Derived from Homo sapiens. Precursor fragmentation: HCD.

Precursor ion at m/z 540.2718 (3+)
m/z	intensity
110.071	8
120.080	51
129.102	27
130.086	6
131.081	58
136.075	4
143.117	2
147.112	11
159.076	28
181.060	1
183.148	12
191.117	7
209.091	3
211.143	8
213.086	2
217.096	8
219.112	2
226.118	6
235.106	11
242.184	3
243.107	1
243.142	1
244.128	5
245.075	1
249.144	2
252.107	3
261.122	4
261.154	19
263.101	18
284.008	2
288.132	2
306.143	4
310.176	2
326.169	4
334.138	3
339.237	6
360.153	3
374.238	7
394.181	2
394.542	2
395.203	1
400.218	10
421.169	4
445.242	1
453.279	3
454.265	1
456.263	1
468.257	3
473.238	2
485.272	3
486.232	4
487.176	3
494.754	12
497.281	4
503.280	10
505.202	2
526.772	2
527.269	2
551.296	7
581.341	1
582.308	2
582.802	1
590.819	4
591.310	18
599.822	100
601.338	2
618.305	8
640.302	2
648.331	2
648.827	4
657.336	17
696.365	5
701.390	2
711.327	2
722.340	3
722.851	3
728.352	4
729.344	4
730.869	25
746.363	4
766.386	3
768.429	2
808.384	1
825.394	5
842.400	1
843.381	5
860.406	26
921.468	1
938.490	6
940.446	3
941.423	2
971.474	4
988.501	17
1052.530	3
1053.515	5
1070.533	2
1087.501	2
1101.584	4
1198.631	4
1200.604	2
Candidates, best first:
- SAFDPLKNQDEINK: very high
Monoisotopic mass: 1617.7999 Da
Precursor error: -3.9 ppm
Matched intensity: 83%
Backbone bonds with an ion: 13 of 13
Source protein: Protein TFG (TFG, Q92734)
Protein positions: 166-179
Protein's organism: Homo sapiens
Measured neutral mass: 1617.794 Da
Residues the ladder does not order: none
Fragment annotation: 120.080: imm(F), 129.102: y_1-H2O, 130.086: y_1-NH3, 131.081: y_2++, 147.112: y_1, 159.076: b_2, 183.148: internal PL-CO, 191.117: internal AF-CO, 211.143: internal PL, 213.086: internal DP, 219.112: internal AF, 235.106: internal FD-CO, 242.184: internal LK, 243.107: internal NQ, 243.142: y_2-H2O, 244.128: y_2-NH3, 245.075: internal DE, 261.154: y_2, 263.101: internal FD, 288.132: b_3-H2O, 306.143: b_3, 326.169: internal DPL, 334.138: internal AFD, 339.237: internal PLK, 360.153: internal FDP, 374.238: y_3, 421.169: b_4, 453.279: internal PLKN, 454.265: internal DPLK, 473.238: internal FDPL, 485.272: y_4-H2O, 486.232: internal KNQD, 487.176: internal NQDE, 494.754: y_8++, 503.280: y_4, 551.296: y_9++, 581.341: internal PLKNQ, 590.819: y_10-H2O++, 591.310: y_10-NH3++, 599.822: y_10++, 618.305: y_5, 648.331: y_11-H2O++, 648.827: y_11-NH3++, 657.336: y_11++, 696.365: internal PLKNQD, 728.352: y_6-H2O, 729.344: y_6-NH3, 730.869: y_12++, 746.363: y_6, 766.386: y_13++, 842.400: y_7-H2O, 843.381: y_7-NH3, 860.406: y_7, 971.474: y_8-NH3, 988.501: y_8, 1101.584: y_9, 1198.631: y_10